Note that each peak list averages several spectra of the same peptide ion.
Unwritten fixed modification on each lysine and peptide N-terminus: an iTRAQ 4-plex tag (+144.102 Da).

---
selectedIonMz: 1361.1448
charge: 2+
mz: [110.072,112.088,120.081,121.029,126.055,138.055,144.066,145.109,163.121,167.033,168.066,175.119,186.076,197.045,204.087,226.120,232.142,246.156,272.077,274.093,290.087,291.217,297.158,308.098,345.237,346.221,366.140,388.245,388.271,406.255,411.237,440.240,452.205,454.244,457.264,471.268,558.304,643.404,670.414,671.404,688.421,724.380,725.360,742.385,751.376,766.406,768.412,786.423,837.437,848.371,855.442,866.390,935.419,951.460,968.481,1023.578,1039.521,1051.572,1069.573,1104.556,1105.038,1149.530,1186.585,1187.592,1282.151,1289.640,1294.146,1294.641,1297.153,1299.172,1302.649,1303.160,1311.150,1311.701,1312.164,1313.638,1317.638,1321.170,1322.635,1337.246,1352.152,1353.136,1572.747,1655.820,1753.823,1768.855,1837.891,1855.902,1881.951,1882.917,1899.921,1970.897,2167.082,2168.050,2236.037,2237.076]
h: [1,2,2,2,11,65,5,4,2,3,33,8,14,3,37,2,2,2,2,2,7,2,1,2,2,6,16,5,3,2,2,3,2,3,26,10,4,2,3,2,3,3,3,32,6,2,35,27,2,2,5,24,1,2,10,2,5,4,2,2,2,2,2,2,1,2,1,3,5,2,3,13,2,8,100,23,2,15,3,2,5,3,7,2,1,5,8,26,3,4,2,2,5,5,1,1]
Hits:
1) SRS(ph)PVDSPVPASMFAPEPSSPGAAR [secure, 99%]
Formula: C111[13C]3H182N32[15N]O40PS; Protein match: GTP-binding protein 1 (Gtpbp1, O08582); Position in protein: 6-30; Order not shown by the fragments: P4-V5, P8-V9, P10-A11, S12-M13, P16-E17, P18-S19, P21-A23
Explained peaks: 112.09 immonium R-NH3, 120.08 immonium F, 145.11 tag ion, 175.12 y1, 226.12 int(PGA), 232.14 b1, 246.16 y2, 297.16 int(PGAA), 388.25 b2, 454.24 y5-NH3, 457.26 b3-H3PO4, 471.27 y5, 558.30 y6, 724.38 y8-H2O, 725.36 y8-NH3, 742.39 y8, 751.38 b5, 768.41 b6-H3PO4, 848.37 b6-H2O, 855.44 b7-H3PO4, 866.39 b6, 935.42 b7-H2O, 951.46 y10-NH3, 968.48 y10, 1039.52 y11, 1051.57 b9-H3PO4, 1149.53 b9, 1186.59 y12, 1187.59 y12 13C, 1289.64 a11, 1312.16 precursor-H3PO4 2+, 1317.64 b11, 1352.15 precursor-H2O 2+, 1572.75 y16, 1655.82 b15-H3PO4, 1753.82 b15, 1768.86 y18, 1837.89 y19-H2O, 1855.90 y19, 1881.95 b17-H3PO4, 1970.90 y20, 2167.08 y22, 2168.05 y22 13C, 2236.04 y23-H3PO4, 2237.08 y23-H3PO4 13C

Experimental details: Taxonomy: Mus musculus. The peptide ions were fragmented by HCD.